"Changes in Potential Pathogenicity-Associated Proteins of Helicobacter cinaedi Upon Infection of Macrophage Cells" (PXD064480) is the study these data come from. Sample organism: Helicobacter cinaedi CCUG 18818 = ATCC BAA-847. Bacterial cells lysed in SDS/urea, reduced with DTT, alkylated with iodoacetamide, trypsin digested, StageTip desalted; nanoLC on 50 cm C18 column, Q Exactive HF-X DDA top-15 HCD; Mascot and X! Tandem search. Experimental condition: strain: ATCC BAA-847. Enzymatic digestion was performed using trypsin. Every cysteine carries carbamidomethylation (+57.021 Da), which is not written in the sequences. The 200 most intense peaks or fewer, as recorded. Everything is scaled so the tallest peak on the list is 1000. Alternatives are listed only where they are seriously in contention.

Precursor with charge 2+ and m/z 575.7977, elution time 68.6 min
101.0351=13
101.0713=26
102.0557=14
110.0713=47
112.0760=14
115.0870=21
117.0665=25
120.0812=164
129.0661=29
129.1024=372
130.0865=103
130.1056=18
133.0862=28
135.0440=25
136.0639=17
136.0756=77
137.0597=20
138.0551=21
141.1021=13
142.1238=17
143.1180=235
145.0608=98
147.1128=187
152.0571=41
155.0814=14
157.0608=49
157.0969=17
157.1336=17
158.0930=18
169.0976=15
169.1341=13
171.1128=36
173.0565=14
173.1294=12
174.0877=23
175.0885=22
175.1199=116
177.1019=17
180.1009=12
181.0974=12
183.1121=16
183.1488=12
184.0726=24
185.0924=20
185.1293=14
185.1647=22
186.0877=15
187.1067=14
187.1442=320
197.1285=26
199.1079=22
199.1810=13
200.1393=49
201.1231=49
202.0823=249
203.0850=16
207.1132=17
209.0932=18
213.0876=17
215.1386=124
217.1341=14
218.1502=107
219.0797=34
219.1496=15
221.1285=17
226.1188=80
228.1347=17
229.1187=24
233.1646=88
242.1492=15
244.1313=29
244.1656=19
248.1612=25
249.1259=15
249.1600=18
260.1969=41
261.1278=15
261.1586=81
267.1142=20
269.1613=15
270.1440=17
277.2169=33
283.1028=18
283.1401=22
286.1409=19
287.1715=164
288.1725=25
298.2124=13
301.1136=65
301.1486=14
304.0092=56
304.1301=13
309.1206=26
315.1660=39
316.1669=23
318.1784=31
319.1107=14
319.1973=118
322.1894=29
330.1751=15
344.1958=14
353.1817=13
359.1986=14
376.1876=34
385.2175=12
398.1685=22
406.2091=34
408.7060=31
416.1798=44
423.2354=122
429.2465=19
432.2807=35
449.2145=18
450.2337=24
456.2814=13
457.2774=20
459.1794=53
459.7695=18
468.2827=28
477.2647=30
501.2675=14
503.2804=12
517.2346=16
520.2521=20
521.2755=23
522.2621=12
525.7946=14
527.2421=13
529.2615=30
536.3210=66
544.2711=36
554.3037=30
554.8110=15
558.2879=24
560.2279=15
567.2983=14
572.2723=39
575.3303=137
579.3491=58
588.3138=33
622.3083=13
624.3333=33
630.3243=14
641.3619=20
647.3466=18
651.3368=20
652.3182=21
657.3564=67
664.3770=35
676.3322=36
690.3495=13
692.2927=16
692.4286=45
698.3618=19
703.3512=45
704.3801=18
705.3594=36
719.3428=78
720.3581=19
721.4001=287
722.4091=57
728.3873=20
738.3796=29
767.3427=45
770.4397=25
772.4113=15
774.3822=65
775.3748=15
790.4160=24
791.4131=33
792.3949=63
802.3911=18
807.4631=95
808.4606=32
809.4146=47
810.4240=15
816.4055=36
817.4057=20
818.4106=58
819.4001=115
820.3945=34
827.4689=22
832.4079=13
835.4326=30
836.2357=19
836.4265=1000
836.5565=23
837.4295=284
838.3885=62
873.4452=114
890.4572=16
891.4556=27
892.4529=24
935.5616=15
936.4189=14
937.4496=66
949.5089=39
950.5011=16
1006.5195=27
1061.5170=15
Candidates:
- SGGIN(+0.98)GQITFR (near certain)
Modified residues: deamidation on N5; Formula: C49H79N15O17; Theoretical neutral mass: 1149.5778 Da; Precursor mass error: +2.6 ppm; Share of listed intensity explained: 35%; Bonds covered: 9 of 10
Fragment matches:
  101.0713 imm. Q
  117.0665 a2
  120.0812 imm. F
  145.0608 b2
  158.0930 y1-NH3
  174.0877 a3
  175.1199 y1
  184.0726 b3-H2O
  202.0823 b3
  203.0850 b3+i
  228.1347 int. GGI
  286.1409 int. GIN(+0.98)
  287.1715 a4
  288.1725 a4+i
  301.1136 int. N(+0.98)GQ
  315.1660 b4
  322.1894 y2
  406.2091 y3-NH3
  423.2354 y3
  536.3210 y4
  647.3466 y5-NH3
  664.3770 y5
  704.3801 y6-NH3
  721.4001 y6
  722.4091 y6+i
  818.4106 y7-H2O
  819.4001 y7-NH3
  836.4265 y7
  837.4295 y7+i
  949.5089 y8